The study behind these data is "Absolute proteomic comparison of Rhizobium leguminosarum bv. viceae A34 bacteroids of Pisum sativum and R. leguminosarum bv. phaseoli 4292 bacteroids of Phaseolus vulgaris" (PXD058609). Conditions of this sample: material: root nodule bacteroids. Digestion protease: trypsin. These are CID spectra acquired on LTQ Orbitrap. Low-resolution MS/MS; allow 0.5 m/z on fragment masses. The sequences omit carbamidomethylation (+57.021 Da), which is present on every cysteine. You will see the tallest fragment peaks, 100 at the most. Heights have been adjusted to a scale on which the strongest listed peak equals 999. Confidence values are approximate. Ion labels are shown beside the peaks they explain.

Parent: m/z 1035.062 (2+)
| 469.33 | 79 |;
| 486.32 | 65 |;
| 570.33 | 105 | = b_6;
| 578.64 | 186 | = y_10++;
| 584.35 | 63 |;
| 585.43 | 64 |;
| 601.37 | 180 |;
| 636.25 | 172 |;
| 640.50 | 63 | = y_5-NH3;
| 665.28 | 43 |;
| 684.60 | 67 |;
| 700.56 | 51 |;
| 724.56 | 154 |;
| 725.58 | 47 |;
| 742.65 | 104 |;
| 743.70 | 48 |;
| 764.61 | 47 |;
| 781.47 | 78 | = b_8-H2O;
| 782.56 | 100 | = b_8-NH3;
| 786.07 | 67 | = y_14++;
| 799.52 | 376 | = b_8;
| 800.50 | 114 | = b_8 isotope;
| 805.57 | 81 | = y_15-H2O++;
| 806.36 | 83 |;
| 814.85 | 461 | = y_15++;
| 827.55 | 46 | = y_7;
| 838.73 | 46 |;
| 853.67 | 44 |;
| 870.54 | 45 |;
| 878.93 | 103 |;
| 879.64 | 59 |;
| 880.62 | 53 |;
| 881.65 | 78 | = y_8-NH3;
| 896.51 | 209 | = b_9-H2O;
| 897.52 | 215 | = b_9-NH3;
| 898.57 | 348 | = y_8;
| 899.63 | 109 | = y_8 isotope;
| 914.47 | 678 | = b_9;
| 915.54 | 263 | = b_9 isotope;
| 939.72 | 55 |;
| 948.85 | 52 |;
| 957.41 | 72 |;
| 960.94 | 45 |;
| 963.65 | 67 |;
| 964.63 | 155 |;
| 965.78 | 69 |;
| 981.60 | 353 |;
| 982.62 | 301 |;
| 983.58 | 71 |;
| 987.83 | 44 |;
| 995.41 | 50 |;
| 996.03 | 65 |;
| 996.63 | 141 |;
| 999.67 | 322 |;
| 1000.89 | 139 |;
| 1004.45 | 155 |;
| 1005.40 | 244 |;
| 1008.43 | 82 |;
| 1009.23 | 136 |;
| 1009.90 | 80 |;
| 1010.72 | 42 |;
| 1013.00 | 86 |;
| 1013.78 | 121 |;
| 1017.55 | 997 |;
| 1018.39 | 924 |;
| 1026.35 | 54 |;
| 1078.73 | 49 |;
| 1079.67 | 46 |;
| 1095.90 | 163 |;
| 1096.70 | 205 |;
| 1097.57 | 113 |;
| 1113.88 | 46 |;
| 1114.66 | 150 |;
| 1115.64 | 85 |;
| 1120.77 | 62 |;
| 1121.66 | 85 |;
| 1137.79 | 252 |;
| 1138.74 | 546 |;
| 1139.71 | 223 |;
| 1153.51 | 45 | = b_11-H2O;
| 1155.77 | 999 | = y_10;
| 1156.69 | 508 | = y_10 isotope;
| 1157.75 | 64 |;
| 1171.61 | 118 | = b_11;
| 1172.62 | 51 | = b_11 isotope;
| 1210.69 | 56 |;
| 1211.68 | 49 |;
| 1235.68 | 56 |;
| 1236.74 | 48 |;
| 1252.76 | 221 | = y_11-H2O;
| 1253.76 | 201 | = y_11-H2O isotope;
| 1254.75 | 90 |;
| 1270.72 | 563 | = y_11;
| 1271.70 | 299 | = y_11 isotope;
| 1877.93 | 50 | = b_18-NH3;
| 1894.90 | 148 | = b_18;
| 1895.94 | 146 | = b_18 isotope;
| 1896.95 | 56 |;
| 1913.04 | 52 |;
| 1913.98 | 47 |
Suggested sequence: ITVKGANDDQEAGINIVRR
Confidence: confident
Close rivals: none in contention
Modifications: none
Calculated mass: 2068.1025 Da
Cleavages seen: 8 of 18
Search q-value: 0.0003
Neutral mass: 2068.109 Da